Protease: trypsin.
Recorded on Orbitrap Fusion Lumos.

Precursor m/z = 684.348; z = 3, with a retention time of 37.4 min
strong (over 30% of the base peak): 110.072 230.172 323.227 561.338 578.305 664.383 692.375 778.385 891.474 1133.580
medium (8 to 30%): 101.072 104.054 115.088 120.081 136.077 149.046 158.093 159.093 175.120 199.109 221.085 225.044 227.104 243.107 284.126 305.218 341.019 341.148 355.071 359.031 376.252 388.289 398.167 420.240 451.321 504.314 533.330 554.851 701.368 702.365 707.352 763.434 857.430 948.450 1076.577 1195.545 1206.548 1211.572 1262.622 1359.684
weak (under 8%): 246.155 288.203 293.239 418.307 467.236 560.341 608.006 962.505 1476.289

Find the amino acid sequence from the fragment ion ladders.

The precursor ion at m/z 684.348 carries charge 3+, so its neutral mass is 2050.022 Da.

y series | from C-terminus | start H2O + H+ (19.018):
y1 175.120: +156.102 = R
y2 246.155: +71.035 = A
y ion 578.305: +332.150 = unidentified residues
y ion 707.352: +129.047 = E
y ion 778.385: +71.033 = A
y ion 891.474: +113.089 = L/I
y ion 962.505: +71.031 = A
y ion 1133.580: +171.075 = perhaps G + N (order unknown)
y ion 1262.622: +129.042 = E
y ion 1359.684: +97.062 = P
From the end of the y ladder to the whole peptide (MH+): 691.35 = unidentified residues

b series from the N-terminal end, starting value H+ (1.007):
b1 376.252: +375.245 = A with the terminal +304.21
b2 504.314: +128.062 = Q
b3 561.338: +57.024 = G
b4 692.375: +131.037 = M

Combined: [TMTpro]-AQGMPE<171.075>ALAE<332.150>AR. These steps give only the mass of each gap. L = Leu or Ile.

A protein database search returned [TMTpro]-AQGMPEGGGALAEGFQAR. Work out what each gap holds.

The gap of 171.075 is GGG, calculated 171.064.
The gap of 332.150 is GFQ, calculated 332.148.
The peptide's calculated mass is 2050.023 Da.

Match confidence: 99%
Ion assignments:
- immonium Q, 101.072
- immonium M, 104.054
- immonium F, 120.081
- y(1)-17, 158.093
- y(1), 175.120
- internal PE-28, 199.109
- internal PE, 227.104
- y(2), 246.155
- internal PEG, 284.126
- cleaved tag, 305.218
- internal PEGG, 341.148
- b(1), 376.252
- internal PEGGG, 398.167
- b(2), 504.314
- a(3), 533.330
- b(3), 561.338
- y(5), 578.305
- a(4), 664.383
- b(4), 692.375
- y(6), 707.352
- y(7), 778.385
- y(8), 891.474
- y(9), 962.505
- y(12), 1133.580
- y(13), 1262.622
- y(14), 1359.684